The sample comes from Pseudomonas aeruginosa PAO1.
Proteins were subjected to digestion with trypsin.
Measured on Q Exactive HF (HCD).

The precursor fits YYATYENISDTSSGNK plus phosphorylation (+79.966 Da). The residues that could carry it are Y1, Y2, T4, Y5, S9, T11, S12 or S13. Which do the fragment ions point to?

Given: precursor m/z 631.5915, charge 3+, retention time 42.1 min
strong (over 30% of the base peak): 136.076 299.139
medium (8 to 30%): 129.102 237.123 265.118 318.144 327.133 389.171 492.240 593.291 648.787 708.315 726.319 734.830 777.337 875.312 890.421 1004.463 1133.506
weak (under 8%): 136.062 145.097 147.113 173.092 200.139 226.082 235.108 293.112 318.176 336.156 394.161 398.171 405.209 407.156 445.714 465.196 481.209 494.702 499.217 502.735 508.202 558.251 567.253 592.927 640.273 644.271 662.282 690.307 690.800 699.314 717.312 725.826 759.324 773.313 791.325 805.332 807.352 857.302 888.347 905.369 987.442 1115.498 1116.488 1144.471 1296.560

Modification at S9 explains y6 at 593.291 and y7 at 708.315; modification at T11 does not. It is S9, and not S12, that fits y5 at 492.240, y6 at 593.291 and y7 at 708.315. The ions b6 at 791.325, y8 at 875.312 and b7 at 905.369 fit S9 and not Y5. Modification site S9, peptide YYATYENIS(ph)DTSSGNK.

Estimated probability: 0.99
Matched peaks: 147.11 [y1]; 318.18 [y3]; 405.21 [y4]; 492.24 [y5]; 593.29 [y6]; 708.32 [y7]; 875.31 [y8]; 494.70 [y9 2+]; 327.13 [b2]; 398.17 [b3]; 499.22 [b4]; 662.28 [b5]; 791.33 [b6]; 905.37 [b7]; 129.10 [y1-H2O]; 690.31 [y7-H2O]; 777.34 [y8-H3PO4]; 857.30 [y8-H2O]; 389.17 [y8-H3PO4 2+]; 890.42 [y9-H3PO4]; 445.71 [y9-H3PO4 2+]; 1004.46 [y10-H3PO4]; 502.74 [y10-H3PO4 2+]; 1133.51 [y11-H3PO4]; 567.25 [y11-H3PO4 2+]; 1296.56 [y12-H3PO4]; 648.79 [y12-H3PO4 2+]; 699.31 [y13-H3PO4 2+]; 734.83 [y14-H3PO4 2+]; 481.21 [b4-H2O]; 644.27 [b5-H2O]; 773.31 [b6-H2O]; 888.35 [b7-NH3]; 299.14 [a2]; 145.10 [AT-CO internal]; 173.09 [AT internal]; 235.11 [YA internal]; 237.12 [TY-CO internal]; 265.12 [TY internal]; 293.11 [YE internal]; 318.14 [YAT-H2O internal]; 336.16 [YAT internal]; 394.16 [TYE internal]; 407.16 [YEN internal]; 465.20 [ATYE internal]; 508.20 [TYEN internal]; 136.08 [imm. Y]